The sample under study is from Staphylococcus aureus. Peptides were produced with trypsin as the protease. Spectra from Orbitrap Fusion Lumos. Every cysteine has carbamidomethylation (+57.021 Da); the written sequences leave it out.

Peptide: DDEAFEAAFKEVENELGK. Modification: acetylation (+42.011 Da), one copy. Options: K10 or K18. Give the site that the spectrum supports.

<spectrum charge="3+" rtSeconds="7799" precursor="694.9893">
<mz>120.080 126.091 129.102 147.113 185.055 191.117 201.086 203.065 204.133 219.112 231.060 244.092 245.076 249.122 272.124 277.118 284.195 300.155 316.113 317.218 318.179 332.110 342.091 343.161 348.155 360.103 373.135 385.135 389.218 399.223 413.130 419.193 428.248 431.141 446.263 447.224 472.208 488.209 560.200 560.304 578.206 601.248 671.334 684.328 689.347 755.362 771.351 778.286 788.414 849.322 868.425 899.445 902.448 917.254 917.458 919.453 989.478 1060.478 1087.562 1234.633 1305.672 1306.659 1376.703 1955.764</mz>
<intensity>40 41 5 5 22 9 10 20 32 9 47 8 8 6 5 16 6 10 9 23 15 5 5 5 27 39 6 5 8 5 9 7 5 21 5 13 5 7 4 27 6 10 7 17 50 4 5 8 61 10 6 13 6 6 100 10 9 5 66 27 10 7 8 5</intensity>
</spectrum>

There is a fit between y6 at 689.347, y7 at 788.414 and y8 at 917.458 and K10, and none between y6 at 689.347, y7 at 788.414 and y8 at 917.458 and K18. The site turns out to be K10: DDEAFEAAFK(+42.01)EVENELGK.

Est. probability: 90%
Peak labels:
  120.08 imm(F)
  126.09 imm(K(ac)-NH3)
  129.10 y1-H2O
  147.11 y1
  191.12 internal-AF-CO
  201.09 internal-EA
  203.07 a2
  204.13 y2
  219.11 internal-AF
  231.06 b2
  244.09 internal-EN
  245.08 internal-DE
  249.12 internal-FE-CO
  272.12 internal-EAA
  277.12 internal-FE
  300.16 internal-K(+42.01)E
  316.11 internal-DEA
  317.22 y3
  318.18 internal-FK(+42.01)
  332.11 a3
  342.09 b3-H2O
  343.16 internal-VEN
  348.16 internal-EAF
  360.10 b3
  373.14 internal-ENE
  389.22 internal-AFK(+42.01)
  399.22 internal-K(+42.01)EV
  413.13 b4-H2O
  419.19 internal-AFEA
  428.25 y4-H2O
  431.14 b4
  446.26 y4
  447.22 internal-FK(+42.01)E
  560.20 b5-H2O
  560.30 y5
  578.21 b5
  671.33 y6-H2O
  689.35 y6
  778.29 b7
  788.41 y7
  849.32 b8
  899.45 y8-H2O
  917.46 y8
  1087.56 y9
  1234.63 y10
  1305.67 y11
  1376.70 y12